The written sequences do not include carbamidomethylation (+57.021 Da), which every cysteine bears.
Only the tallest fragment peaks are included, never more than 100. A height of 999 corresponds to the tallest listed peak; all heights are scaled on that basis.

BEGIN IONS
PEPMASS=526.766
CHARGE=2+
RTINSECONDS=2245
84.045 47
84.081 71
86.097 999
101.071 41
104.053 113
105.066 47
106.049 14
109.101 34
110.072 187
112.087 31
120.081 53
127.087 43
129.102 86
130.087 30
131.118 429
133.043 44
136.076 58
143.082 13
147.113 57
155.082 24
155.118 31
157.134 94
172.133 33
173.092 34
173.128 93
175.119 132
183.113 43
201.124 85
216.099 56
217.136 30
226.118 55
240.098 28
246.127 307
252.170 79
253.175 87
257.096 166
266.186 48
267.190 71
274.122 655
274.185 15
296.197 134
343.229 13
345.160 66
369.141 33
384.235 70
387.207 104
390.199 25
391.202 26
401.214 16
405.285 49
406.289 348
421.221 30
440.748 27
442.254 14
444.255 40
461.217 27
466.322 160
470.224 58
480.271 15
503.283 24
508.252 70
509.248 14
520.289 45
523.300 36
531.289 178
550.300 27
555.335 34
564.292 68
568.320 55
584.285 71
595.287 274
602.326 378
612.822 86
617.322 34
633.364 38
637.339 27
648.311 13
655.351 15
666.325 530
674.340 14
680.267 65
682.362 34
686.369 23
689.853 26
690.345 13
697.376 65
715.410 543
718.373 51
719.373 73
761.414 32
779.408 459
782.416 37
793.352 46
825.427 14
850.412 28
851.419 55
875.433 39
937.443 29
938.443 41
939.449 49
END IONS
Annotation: 175.119 (y1 +R); 421.221 (y3 +VM(+15.99)); 508.252 (y4 +S); 595.287 (y5 +S); 666.325 (y6 +A); 779.408 (y7 +L); 939.449 (y8 +C); 470.224 (y8++); 274.122 (b2 +LC); 387.207 (b3 +L); 444.255 (y4-CH4SO); 531.289 (y5-CH4SO); 602.326 (y6-CH4SO); 648.311 (y6-H2O); 715.410 (y7-CH4SO); 461.217 (y8-H2O++); 246.127 (a2); 345.160 (int CLA); 86.097 (immonium L/I); 104.053 (immonium M); 112.087 (immonium R-NH3); 133.043 (immonium C(cam))
Possible sequences:
1) LCLASSVM(+15.99)R, very high
Modifications: oxidation on M8; Chemical formula: C42H77N13O14S2; Calculated mass: 1051.5154 Da; Bonds covered: 7 of 8; Measured neutral mass: 1051.517 Da; Order not fixed by the main ion series: V7-M8

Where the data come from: Organism of origin: Homo sapiens. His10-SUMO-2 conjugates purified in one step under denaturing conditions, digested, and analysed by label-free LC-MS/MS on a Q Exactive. Recorded for this sample: strain: U2OS; treatment: untreated; time: 0 h; extract: His10-SUMO-2 conjugate purification (denaturing). Digestion enzyme: trypsin. Method used for fragmentation: HCD.